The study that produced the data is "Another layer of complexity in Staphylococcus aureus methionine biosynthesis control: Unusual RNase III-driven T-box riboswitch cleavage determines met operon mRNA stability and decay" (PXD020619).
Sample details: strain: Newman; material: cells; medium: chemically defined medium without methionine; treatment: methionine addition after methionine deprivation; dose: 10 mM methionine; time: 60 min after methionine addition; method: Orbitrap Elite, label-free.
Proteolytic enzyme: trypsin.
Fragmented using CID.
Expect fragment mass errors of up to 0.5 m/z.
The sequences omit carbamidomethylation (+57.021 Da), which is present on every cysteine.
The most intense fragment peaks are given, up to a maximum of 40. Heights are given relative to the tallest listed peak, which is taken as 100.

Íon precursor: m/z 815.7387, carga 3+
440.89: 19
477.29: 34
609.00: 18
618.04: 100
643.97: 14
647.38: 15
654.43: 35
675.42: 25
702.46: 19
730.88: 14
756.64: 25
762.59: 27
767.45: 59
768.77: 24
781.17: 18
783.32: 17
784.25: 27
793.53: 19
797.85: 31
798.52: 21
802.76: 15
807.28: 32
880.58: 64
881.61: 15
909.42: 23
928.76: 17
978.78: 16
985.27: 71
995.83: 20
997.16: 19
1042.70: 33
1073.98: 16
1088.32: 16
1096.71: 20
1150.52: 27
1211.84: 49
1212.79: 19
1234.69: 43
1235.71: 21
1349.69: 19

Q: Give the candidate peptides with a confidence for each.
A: RGAANLALISEDPDLM[Oxidation]DGIDSQK (prob. 99%)

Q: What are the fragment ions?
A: 440.89 b9^2+; 477.29 y4; 609.00 y11-18^2+; 618.04 y11^2+; 647.38 y6; 654.43 b7; 675.42 y12^2+; 730.88 y13-18^2+; 767.45 b8; 768.77 b15^2+; 783.32 y14^2+; 880.58 b9; 881.61 b9 iso1; 909.42 y8; 928.76 b18^2+; 985.27 b19^2+; 1042.70 b20^2+; 1096.71 b11; 1150.52 b22^2+; 1211.84 b12; 1212.79 b12 iso1; 1234.69 y11; 1235.71 y11 iso1; 1349.69 y12

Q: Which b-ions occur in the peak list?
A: b7, b8, b9, b11, b12, b15, b18, b19, b20 and b22.

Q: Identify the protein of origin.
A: Aminopeptidase PepS (pepS, A0A0H3K9D2), residues 99 to 121.

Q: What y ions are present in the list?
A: y4, y6, y8, y11, y12 and y14.

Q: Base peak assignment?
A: m/z: 618.04 | Ion: y11^2+ | Description: the last 11 residues (PDLMDGIDSQK), charge 2+